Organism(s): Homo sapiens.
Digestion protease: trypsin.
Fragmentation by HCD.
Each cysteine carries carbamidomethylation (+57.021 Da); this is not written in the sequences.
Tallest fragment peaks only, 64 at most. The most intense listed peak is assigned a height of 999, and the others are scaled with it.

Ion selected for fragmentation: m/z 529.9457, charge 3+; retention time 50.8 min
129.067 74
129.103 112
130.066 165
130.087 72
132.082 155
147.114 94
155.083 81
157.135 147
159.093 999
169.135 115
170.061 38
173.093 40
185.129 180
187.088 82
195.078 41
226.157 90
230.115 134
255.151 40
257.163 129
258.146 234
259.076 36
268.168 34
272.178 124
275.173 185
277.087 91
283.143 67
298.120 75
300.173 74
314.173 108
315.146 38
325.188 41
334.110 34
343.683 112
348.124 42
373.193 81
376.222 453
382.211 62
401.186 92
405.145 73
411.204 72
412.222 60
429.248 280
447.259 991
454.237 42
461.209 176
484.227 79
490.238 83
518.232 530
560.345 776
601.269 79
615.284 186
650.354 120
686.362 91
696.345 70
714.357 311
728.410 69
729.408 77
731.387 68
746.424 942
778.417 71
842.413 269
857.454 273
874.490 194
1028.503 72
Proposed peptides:
* IAEM[+15.9949]GPVQWLATQK - 0.99
Mods: oxidation on M4; Monoisotopic mass: 1586.8127 Da; Explained intensity: 85%; Cleavages seen: 12 of 13; From protein: Interleukin-17 receptor B (IL17RB, Q9NRM6); Residues: 373-386; Species: Homo sapiens; Precursor neutral mass: 1586.815 Da; Residues whose order the peaks leave open: I1-A2
Fragment matches: 147.114 y1 | 275.173 y2 | 376.222 y3 | 447.259 y4 | 560.345 y5 | 746.424 y6 | 874.490 y7 | 185.129 b2 | 314.173 b3 | 461.209 b4 | 518.232 b5 | 615.284 b6 | 714.357 b7 | 842.413 b8 | 1028.503 b9 | 129.103 y1-H2O | 130.087 y1-NH3 | 257.163 y2-H2O | 258.146 y2-NH3 | 429.248 y4-H2O | 728.410 y6-H2O | 857.454 y7-NH3 | 650.354 b7-CH4SO | 696.345 b7-H2O | 778.417 b8-CH4SO | 157.135 a2 | 490.238 a5 | 686.362 a7 | 155.083 int. GP | 173.093 int. AT | 230.115 int. TQ | 259.076 int. EM[+15.9949]-H2O | 272.178 int. WL-CO | 277.087 int. EM[+15.9949] | 300.173 int. WL | 315.146 int. QW | 325.188 int. PVQ | 334.110 int. EM[+15.9949]G | 348.124 int. AEM[+15.9949] | 382.211 int. GPVQ | 401.186 int. M[+15.9949]GPV | 405.145 int. AEM[+15.9949]G | 159.093 imm(W)